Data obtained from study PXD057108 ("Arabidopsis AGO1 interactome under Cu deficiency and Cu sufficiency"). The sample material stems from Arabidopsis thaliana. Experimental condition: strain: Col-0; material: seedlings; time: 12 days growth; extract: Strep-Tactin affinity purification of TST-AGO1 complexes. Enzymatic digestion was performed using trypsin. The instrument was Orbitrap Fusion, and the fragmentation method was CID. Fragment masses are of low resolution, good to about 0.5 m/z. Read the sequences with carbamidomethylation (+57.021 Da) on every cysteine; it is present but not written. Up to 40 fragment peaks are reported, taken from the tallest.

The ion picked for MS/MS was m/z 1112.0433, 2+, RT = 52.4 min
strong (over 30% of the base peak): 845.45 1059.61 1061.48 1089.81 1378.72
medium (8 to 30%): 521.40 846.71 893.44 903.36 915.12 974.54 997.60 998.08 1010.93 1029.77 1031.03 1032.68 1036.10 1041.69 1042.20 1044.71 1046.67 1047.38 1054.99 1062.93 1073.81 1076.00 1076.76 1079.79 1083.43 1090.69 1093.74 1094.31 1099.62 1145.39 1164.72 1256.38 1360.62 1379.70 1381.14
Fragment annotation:
521.40	y5
845.45	y8 +PNL
974.54	y9 +E
1061.48	y10 +S
1378.72	b14
1360.62	b14-H2O
1379.70	b14 13C
Shortlist: {"AQVAAFSGQSSQSEPNLGFAAR": 0.60}